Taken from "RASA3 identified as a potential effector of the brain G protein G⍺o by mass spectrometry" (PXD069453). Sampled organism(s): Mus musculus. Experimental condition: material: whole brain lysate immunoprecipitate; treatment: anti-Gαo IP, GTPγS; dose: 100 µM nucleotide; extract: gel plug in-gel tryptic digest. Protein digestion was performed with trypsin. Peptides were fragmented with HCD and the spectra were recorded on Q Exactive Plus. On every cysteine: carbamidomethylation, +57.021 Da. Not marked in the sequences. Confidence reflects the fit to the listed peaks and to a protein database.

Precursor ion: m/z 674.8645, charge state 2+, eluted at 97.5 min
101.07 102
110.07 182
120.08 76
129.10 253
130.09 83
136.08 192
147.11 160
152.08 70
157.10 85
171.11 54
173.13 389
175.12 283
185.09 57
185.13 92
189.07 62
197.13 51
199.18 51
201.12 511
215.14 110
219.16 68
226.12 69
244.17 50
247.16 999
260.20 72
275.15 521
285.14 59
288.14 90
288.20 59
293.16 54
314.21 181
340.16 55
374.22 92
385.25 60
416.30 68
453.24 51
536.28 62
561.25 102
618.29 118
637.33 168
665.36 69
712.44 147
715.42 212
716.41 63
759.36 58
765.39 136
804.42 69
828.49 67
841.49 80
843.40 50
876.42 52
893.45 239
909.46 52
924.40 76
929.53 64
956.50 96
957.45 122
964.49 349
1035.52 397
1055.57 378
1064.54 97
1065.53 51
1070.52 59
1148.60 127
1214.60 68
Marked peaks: 175.12 [y1+ +R]; 536.28 [y4+ +FVD]; 637.33 [y5+ +T]; 765.39 [y6+ +Q]; 893.45 [y7+ +Q]; 964.49 [y8+ +A]; 1035.52 [y9+ +A]; 1148.60 [y10+ +L]; 201.12 [b2+ +SL]; 314.21 [b3+ +L]; 385.25 [b4+ +A]; 876.42 [y7-NH3+]; 173.13 [a2+]; 101.07 [imm. Q]; 120.08 [imm. F]
Possible peptides:
1. SLLAAQQTFVDR	almost certain
PTMs: none | Molecular formula: C59H97N17O19 | Mass error: -0.2 ppm | Intensity explained: 35% | Cleavages seen: 8 of 11 | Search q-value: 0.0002 | Protein: Phosphatidylinositol 3-kinase catalytic subunit type 3 (Pik3c3, Q6PF93) | Position in protein: 540-551 | Organism: Mus musculus